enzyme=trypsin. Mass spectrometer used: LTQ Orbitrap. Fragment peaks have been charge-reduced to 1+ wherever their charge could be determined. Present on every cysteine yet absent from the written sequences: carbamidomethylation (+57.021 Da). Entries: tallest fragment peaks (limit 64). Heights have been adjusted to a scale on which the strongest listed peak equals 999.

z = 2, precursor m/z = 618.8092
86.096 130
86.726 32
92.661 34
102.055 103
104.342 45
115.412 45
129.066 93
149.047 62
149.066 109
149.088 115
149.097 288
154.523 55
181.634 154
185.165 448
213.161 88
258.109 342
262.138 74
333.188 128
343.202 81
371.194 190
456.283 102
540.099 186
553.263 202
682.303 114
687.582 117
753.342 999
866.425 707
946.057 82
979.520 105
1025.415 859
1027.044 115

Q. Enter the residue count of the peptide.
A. Its length is 12 residues.

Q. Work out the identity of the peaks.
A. 262.138 -> y(2), 553.263 -> y(5), 682.303 -> y(6), 753.342 -> y(7), 866.425 -> y(8), 979.520 -> y(9), 129.066 -> b(2), 258.109 -> b(3), 371.194 -> b(4), 86.096 -> imm L/I, 102.055 -> imm E

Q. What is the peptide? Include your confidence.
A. AGELLAEAGYDK (99%)

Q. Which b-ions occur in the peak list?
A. b2, b3 and b4.

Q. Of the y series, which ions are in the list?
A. y2, y5, y6, y7, y8 and y9.

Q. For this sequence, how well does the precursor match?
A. The error is +0.4 ppm, given a calculated m/z of 618.8090.